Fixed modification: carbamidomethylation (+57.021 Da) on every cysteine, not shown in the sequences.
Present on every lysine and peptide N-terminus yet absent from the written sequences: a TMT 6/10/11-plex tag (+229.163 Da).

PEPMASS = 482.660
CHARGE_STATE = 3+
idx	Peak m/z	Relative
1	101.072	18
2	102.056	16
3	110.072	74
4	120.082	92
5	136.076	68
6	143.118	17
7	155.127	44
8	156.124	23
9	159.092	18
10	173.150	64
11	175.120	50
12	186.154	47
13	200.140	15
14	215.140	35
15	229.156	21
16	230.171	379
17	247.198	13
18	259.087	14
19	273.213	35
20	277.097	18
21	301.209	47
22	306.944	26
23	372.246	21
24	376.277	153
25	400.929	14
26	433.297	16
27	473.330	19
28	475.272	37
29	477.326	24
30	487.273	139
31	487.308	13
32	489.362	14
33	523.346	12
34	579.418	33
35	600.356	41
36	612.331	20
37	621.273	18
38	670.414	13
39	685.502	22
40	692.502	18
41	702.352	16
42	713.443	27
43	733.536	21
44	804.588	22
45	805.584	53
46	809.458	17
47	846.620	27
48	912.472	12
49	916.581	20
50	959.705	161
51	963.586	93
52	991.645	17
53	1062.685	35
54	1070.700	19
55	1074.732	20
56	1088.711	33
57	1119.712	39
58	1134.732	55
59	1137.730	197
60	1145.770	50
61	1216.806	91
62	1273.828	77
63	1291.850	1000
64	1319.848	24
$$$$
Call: AADLLKK
Reliability: 99%
Modified residues: only the fixed ones | Monoisotopic mass: 1444.9586 Da | Share of listed intensity explained: 29% | Protein: Pyruvate dehydrogenase E1 component (pdhA, Q59097) | Protein positions: 749-755 | Species: Cupriavidus necator | Neutral mass: 1444.958 Da | Order not shown by the fragments: none
What each peak is: 230.171 = whole tag | 959.705 = y4 | 376.277 = y1 | 487.273 = b3 | 1145.770 = y6 | 301.209 = b1 | 600.356 = b4 | 273.213 = a1 | 846.620 = y3 | 713.443 = b5 | 733.536 = y2 | 372.246 = b2 | 1074.732 = y5 | 1070.700 = b6

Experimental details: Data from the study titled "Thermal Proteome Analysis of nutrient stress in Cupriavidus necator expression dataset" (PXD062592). The sample derives from Cupriavidus necator H16. Sample details: strain: H16; material: cells. Digest: trypsin. The data come from Q Exactive. Fragment peaks have been charge-reduced to 1+ wherever their charge could be determined.